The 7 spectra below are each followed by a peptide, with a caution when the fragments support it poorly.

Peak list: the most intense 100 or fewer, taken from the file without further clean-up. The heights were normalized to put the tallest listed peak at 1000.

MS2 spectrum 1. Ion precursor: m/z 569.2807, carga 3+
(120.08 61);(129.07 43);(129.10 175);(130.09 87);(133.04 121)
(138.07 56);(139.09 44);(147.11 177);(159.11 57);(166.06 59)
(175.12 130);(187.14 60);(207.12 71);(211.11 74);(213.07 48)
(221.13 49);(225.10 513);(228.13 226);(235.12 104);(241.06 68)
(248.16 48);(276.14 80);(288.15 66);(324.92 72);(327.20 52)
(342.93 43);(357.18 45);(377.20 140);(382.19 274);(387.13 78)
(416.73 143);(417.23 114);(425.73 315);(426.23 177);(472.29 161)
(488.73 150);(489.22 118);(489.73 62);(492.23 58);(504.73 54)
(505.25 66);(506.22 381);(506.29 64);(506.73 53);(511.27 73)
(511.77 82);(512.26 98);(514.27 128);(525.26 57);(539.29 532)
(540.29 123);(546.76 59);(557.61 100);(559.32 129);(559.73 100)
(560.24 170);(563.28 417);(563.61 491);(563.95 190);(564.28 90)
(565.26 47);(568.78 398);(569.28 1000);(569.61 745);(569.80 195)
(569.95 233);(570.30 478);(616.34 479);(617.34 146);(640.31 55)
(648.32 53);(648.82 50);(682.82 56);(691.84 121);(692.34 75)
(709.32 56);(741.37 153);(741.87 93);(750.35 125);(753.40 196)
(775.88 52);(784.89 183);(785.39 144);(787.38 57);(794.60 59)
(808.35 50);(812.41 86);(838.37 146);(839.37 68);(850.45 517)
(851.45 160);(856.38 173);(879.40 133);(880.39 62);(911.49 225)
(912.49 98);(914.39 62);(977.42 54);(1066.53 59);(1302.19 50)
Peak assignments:
147.11 → y1 +K
248.16 → y2 +T
377.20 → y3 +E
505.25 → y4 +K
382.19 → y6++ +EE
175.12 → b2 +SS
288.15 → b3 +L
489.22 → b5 +NS
472.29 → b9++
129.10 → y1-H2O
563.61 → precursor-H2O+++
Sequence: SSLNSQQPTEEKETK - 85%
Molecular formula: C69H116N20O30 | Precursor mass error: +2.1 ppm | Share of listed intensity explained: 12% | Neutral mass: 1704.820 Da

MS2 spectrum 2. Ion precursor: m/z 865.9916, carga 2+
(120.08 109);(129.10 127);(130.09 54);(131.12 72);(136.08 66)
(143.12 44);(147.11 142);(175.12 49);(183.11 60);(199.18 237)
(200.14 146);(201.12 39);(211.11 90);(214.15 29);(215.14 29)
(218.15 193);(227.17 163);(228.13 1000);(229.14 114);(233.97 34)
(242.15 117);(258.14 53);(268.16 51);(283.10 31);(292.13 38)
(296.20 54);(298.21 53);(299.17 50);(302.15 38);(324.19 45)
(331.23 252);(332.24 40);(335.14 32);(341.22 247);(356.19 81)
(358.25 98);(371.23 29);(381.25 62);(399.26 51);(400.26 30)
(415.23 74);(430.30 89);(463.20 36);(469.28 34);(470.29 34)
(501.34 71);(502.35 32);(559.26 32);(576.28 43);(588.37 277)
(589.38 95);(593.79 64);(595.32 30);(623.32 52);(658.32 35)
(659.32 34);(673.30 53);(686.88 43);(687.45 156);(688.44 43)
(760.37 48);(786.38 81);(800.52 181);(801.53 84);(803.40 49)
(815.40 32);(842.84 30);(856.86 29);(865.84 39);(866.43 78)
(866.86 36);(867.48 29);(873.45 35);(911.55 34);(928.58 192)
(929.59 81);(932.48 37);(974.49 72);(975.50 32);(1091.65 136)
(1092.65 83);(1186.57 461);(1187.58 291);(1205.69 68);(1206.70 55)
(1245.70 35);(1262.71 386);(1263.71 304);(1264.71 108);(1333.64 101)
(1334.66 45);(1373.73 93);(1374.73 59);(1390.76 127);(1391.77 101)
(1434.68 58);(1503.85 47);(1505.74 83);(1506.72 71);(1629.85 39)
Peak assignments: none
Sequence: none found
Neutral mass: 1729.969 Da

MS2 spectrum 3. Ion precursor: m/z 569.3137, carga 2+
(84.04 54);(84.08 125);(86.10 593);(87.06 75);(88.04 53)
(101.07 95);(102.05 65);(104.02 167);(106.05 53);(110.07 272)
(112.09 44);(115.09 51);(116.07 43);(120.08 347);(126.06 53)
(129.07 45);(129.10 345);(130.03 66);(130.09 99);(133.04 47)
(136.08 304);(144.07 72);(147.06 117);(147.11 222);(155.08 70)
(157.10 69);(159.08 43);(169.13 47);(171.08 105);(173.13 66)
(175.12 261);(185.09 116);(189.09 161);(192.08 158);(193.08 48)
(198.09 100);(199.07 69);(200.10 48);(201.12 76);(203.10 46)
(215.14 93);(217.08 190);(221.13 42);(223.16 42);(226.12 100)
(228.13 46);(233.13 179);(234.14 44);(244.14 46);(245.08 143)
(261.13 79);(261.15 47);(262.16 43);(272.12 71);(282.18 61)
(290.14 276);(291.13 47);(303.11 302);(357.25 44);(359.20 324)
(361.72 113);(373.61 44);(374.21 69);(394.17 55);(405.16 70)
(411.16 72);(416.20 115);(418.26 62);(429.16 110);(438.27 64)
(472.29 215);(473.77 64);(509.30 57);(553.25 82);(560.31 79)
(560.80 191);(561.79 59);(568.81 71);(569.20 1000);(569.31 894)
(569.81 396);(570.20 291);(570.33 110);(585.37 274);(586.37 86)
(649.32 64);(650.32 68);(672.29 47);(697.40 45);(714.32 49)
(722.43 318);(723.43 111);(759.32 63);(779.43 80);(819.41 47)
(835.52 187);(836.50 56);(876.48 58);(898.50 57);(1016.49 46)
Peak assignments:
147.11 → y1 +K
130.09 → b1 +[Acetyl]-S
585.37 → b5
722.43 → b6 +H
835.52 → b7 +L
129.10 → y1-H2O
560.31 → precursor-H2O++
86.10 → imm L/I
104.02 → imm M
110.07 → imm H
586.37 → b5 M+1
723.43 → b6 M+1
836.50 → b7 M+1
Sequence: [Acetyl]-SPMLNHLRK - 90%
Molecular formula: C49H84N16O13S | Precursor mass error: +0.4 ppm | Share of listed intensity explained: 22% | Neutral mass: 1136.613 Da

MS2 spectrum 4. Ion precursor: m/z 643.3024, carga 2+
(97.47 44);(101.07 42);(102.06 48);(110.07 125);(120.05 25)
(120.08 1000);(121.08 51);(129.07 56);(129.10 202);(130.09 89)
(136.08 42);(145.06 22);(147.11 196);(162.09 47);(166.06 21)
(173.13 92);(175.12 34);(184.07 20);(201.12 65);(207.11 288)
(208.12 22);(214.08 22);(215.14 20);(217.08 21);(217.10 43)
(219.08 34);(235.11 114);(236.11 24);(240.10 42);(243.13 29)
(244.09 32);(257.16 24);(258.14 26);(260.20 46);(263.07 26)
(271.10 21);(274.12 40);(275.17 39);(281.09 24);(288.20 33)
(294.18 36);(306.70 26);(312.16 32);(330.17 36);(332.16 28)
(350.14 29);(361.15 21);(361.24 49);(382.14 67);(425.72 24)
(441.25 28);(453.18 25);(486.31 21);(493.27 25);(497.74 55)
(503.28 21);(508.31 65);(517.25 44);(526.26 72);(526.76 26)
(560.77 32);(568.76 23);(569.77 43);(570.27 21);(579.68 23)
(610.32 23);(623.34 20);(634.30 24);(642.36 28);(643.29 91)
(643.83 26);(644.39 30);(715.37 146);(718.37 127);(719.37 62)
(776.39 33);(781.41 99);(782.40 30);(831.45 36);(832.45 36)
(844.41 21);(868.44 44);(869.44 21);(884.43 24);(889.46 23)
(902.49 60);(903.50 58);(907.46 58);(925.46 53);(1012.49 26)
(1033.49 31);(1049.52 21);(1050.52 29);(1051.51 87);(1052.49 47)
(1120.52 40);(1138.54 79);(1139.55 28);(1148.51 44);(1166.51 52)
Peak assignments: none
Sequence: none found
Neutral mass: 1284.590 Da

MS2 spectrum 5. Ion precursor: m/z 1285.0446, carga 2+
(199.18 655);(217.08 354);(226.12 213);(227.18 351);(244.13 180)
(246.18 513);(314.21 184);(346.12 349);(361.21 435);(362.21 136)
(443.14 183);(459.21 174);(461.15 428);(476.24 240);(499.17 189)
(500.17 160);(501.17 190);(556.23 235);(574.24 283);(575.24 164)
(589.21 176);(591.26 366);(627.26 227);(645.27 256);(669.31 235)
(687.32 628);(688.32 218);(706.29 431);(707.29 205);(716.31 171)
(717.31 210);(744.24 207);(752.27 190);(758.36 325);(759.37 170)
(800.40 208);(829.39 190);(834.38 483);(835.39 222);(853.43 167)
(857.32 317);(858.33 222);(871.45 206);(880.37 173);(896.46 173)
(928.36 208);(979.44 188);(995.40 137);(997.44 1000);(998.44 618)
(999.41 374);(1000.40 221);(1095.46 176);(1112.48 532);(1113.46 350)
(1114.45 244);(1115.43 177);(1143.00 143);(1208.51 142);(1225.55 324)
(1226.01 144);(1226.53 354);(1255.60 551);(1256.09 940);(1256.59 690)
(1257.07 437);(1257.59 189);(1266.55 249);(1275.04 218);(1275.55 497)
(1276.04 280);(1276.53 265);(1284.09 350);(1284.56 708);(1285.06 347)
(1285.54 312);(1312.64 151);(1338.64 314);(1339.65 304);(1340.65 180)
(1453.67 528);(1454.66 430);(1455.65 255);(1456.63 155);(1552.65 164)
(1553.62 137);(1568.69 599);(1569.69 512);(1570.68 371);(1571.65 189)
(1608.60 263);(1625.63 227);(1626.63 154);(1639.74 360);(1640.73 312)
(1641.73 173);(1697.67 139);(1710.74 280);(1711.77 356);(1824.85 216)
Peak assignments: none
Sequence: unidentified
Neutral mass: 2568.075 Da

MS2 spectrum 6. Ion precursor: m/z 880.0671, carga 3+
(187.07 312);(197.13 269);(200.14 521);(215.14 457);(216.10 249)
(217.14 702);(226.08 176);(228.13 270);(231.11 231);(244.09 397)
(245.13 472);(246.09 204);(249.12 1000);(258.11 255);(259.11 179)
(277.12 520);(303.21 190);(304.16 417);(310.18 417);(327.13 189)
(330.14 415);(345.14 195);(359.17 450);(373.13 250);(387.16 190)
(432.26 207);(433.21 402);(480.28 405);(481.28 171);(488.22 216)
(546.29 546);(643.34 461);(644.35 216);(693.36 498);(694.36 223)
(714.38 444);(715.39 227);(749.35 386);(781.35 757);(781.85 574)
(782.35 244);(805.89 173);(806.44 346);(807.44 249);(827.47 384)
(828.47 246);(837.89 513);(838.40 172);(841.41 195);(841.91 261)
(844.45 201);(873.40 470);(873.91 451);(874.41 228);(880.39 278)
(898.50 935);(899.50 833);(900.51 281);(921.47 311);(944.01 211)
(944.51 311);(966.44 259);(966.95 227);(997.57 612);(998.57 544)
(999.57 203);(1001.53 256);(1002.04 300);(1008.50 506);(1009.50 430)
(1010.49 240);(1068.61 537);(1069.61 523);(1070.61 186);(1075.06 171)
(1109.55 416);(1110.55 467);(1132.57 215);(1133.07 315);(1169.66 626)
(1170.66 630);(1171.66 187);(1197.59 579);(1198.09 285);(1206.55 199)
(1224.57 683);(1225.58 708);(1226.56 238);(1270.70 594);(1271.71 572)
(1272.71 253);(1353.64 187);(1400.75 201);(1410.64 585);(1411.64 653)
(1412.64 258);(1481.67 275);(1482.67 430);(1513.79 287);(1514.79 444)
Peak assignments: none
Sequence: none found
Neutral mass: 2637.179 Da

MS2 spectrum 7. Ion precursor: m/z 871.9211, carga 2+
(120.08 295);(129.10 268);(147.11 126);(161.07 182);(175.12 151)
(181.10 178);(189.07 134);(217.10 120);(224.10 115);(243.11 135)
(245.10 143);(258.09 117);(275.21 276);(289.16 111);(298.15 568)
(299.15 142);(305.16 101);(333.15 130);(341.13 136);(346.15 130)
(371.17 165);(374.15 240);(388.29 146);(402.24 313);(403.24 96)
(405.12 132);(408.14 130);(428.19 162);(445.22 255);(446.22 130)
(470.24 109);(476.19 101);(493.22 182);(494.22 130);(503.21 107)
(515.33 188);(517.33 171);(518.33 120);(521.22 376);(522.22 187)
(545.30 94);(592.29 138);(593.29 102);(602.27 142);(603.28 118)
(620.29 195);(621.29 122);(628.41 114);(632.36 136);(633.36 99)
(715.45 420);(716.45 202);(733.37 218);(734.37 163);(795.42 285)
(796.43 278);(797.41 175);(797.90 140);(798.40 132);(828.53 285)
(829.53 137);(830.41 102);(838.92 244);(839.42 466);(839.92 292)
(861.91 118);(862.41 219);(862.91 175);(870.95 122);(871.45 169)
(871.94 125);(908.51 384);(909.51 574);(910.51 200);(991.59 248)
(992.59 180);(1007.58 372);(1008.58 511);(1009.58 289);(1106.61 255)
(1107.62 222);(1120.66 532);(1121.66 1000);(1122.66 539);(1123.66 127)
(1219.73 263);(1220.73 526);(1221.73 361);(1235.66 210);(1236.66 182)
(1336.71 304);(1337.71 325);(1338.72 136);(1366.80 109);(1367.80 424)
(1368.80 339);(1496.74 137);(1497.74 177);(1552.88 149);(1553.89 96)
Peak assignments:
175.12 → y1 +R
1008.58 → y8
1121.66 → y9 +L
797.90 → y14++
1367.80 → b12
120.08 → a1
1009.58 → y8 M+1
1122.66 → y9 M+1
1368.80 → b12 M+1
Sequence: M[Oxidation]ADSAELKQM[Oxidation]VMSLR at M+1 - 70%; else M[Oxidation]ADSAELKQMVM[Oxidation]SLR at M+1 - 30%
These differ only in where the modification sits.
Neutral mass: 1741.828 Da (M+1 peak)

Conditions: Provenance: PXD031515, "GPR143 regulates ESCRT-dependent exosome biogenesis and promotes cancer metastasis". Taxonomy: Homo sapiens. MS instrument: Q Exactive. Expect fragment mass errors of up to 0.5 m/z.